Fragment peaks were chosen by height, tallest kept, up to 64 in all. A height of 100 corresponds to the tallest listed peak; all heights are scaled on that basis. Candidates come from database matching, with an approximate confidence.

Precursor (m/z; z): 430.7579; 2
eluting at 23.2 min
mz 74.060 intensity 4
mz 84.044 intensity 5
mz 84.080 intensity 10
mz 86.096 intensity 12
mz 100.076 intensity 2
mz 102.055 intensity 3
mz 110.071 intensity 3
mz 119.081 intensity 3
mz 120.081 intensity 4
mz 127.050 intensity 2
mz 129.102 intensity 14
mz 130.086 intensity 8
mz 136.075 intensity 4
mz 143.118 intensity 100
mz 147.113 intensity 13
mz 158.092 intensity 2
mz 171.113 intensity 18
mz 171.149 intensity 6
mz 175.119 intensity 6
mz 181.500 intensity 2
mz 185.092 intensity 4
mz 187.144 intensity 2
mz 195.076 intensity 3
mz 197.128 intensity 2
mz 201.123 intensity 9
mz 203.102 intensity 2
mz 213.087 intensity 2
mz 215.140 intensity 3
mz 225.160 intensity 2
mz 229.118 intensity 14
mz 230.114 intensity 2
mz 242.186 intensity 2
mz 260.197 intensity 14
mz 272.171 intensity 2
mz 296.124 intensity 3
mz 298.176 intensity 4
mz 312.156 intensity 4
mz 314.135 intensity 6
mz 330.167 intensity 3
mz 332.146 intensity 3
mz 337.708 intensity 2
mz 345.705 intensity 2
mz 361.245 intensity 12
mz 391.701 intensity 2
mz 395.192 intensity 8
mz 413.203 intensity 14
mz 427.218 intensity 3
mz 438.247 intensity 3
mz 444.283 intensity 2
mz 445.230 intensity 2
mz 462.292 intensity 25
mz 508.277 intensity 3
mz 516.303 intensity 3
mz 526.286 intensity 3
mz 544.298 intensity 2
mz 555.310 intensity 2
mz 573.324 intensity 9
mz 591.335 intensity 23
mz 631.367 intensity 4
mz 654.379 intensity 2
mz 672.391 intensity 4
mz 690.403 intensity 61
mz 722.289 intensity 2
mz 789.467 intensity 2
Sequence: AVVETTLK
Assignment confidence: 99%
Formula: C38H69N9O13
Calculated mass: 859.5015 Da
Mass error: -0.3 ppm
Bonds covered: 7 of 7
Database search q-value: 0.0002
Taxon: Pisum sativum
Observed mass: 859.501 Da
Residues whose order the peaks leave open: none
Assignments:
- imm. T, 74.060
- imm. E-H2O, 84.044
- imm. K-NH3, 84.080
- imm. L/I, 86.096
- imm. E, 102.055
- y1-H2O, 129.102
- y1-NH3, 130.086
- a2, 143.118
- y1, 147.113
- b2, 171.113
- internal-TT-H2O, 185.092
- internal-TL-CO, 187.144
- internal-TL-H2O, 197.128
- internal-VE-CO, 201.123
- internal-TT, 203.102
- internal-TL, 215.140
- internal-VE, 229.118
- a3, 242.186
- y2, 260.197
- internal-VET-H2O, 312.156
- internal-ETT-H2O, 314.135
- internal-VET, 330.167
- internal-ETT, 332.146
- y6^2+, 345.705
- y3, 361.245
- y4-H2O, 444.283
- internal-ETTL, 445.230
- y4, 462.292
- y5-H2O, 573.324
- y5, 591.335
- y6-H2O, 672.391
- y6, 690.403
- y7, 789.467

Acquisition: Sample: Lathyrus oleraceus. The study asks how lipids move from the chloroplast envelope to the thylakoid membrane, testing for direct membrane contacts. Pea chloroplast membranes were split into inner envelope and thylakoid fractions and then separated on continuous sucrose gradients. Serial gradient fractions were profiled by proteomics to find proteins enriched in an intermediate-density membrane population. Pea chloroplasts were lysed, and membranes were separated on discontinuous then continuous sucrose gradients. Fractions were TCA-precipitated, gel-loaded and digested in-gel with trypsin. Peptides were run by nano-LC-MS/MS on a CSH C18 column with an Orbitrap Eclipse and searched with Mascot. Sample details: material: chloroplast membrane fraction; extract: sucrose gradient membrane fraction, in-gel tryptic digest. Proteins were digested with trypsin. Instrument of acquisition: Orbitrap Eclipse.